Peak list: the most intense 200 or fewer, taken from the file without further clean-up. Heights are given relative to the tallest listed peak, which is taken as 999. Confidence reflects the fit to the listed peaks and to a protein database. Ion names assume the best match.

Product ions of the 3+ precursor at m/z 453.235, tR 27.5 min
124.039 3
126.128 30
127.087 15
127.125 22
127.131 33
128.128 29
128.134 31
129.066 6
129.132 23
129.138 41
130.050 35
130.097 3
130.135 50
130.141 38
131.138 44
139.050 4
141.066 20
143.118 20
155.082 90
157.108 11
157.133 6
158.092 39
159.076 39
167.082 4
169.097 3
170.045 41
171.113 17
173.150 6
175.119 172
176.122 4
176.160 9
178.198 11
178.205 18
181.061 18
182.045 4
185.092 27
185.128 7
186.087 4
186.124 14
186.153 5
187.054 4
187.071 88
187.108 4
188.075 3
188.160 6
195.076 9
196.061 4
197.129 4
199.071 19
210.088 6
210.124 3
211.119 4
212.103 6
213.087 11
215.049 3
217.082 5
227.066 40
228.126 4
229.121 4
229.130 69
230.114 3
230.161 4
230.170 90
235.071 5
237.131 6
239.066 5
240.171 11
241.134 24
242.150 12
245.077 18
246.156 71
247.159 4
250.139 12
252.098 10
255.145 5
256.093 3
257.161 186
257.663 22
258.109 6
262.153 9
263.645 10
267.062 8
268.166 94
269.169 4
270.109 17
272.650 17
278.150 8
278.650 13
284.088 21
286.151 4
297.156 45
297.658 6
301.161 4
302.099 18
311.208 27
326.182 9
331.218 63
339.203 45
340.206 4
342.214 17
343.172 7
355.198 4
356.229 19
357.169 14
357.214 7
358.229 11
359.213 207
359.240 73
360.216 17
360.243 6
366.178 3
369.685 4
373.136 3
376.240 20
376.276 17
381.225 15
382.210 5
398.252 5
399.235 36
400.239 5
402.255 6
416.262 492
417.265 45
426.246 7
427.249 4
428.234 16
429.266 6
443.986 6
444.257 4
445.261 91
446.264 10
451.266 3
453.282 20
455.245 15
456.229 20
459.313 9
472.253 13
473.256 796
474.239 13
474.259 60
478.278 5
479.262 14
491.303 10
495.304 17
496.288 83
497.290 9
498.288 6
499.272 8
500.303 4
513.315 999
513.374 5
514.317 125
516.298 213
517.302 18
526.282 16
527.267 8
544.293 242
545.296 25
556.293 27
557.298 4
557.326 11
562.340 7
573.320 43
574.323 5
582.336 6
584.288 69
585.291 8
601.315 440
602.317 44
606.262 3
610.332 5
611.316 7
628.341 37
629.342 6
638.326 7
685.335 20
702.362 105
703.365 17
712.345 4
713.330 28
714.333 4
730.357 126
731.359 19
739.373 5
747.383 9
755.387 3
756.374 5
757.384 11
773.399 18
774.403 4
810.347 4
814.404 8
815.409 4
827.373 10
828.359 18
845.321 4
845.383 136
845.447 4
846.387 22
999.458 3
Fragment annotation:
y1+ +R	175.119
y2+ +A	246.156
y3+ +L	359.240
y4+ +G	416.262
y5+ +P	513.315
y5++	257.161
y6+ +D	628.341
y7+ +E	757.384
y8+ +G	814.404
b1+ +[TMT6plex]-E	359.213
b2+ +N	473.256
b3+ +A	544.293
b4+ +G	601.315
b5+ +E	730.357
b6+ +D	845.383
b8+ +PG	999.458
y1-H2O+	157.108
y1-NH3+	158.092
y2-NH3+	229.130
y3-NH3+	342.214
y4-H2O+	398.252
y4-NH3+	399.235
y5-NH3+	496.288
y6-H2O+	610.332
y6-NH3+	611.316
y7-H2O+	739.373
b2-H2O+	455.245
b2-NH3+	456.229
b3-H2O+	526.282
b3-NH3+	527.267
b4-NH3+	584.288
b5-H2O+	712.345
b5-NH3+	713.330
b6-H2O+	827.373
b6-NH3+	828.359
a1+	331.218
a2+	445.261
a3+	516.298
a4+	573.320
a5+	702.362
int(PG-CO)	127.087
int(AG)	129.066
int(GL-CO)	143.118
int(PG)	155.082
int(LA-CO)	157.133
int(GE-CO)	159.076
int(GL)	171.113
int(DP-CO)	185.092
int(LA)	185.128
int(NA)	186.087
int(GE)	187.071
int(DP)	213.087
int(ED-CO)	217.082
int(ED-H2O)	227.066
int(GLA)	242.150
int(ED)	245.077
int(AGE)	258.109
int(PGL)	268.166
int(DPG)	270.109
int(GED-H2O)	284.088
int(GED)	302.099
int(PGLA)	339.203
int(AGED)	373.136
whole tag	230.170
tag reporter	126.128
tag reporter	127.125
tag reporter	127.131
tag reporter	128.128
tag reporter	128.134
tag reporter	129.132
tag reporter	129.138
tag reporter	130.135
tag reporter	130.141
tag reporter	131.138
y1+ isotope	176.122
int(GE) isotope	188.075
y2+ isotope	247.159
y5++ isotope	257.663
int(PGL) isotope	269.169
int(PGLA) isotope	340.206
b1+ isotope	360.216
y3+ isotope	360.243
y4-NH3+ isotope	400.239
y4+ isotope	417.265
a2+ isotope	446.264
b2+ isotope	474.259
y5-NH3+ isotope	497.290
y5+ isotope	514.317
a3+ isotope	517.302
b3+ isotope	545.296
a4+ isotope	574.323
b4-NH3+ isotope	585.291
b4+ isotope	602.317
y6+ isotope	629.342
a5+ isotope	703.365
b5-NH3+ isotope	714.333
b5+ isotope	731.359
y8+ isotope	815.409
b6+ isotope	846.387
Top candidate: [TMT6plex]-ENAGEDPGLAR (near certain, 99%)
PTMs: a TMT 6/10/11-plex tag on the N-terminus
Explained intensity: 87%
Precursor neutral mass: 1356.683 Da
Stretches of unproven order: none

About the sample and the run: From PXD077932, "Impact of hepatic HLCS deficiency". Organism(s): Mus musculus. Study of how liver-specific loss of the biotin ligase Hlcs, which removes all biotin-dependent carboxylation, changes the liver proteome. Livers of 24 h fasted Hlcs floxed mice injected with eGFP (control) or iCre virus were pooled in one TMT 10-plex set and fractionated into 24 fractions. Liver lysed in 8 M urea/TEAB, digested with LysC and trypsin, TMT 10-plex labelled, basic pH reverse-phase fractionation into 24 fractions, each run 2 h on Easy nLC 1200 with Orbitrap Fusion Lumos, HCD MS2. Conditions of this sample: run type: fraction series; material: liver; genotype: Hlcs floxed; time: 24 h fasted; tmt mix: eGFP-injected control and iCre-injected Hlcs liver knockout; fraction: 21. The protein sample was treated with trypsin for digestion. Data were collected with HCD fragmentation on Orbitrap Fusion Lumos.